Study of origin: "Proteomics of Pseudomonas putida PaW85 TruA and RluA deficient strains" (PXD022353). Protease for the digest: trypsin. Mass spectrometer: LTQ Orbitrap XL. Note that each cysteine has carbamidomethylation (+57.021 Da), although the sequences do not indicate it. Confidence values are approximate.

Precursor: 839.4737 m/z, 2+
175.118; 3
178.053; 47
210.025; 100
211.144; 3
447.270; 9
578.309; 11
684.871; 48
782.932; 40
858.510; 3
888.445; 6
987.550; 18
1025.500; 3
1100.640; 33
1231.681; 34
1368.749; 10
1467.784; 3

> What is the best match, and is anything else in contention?
IPVHMIETINKLNR
Est. probability: 99%

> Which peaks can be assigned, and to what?
y1 = 175.118 | b2 = 211.144 | b4 = 447.270 | b5 = 578.309 | y11++ = 684.871 | y13++ = 782.932 | y7 = 858.510 | y8 = 987.550 | y9 = 1100.640 | y10 = 1231.681 | y11 = 1368.749

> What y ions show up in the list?
y1, y7, y8, y9, y10, y11 and y13.

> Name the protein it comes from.
RNA polymerase sigma factor RpoD (rpoD, P52327), residues 453 to 466.

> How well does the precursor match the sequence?
Calculated m/z 839.4771 implies an error of -4.0 ppm.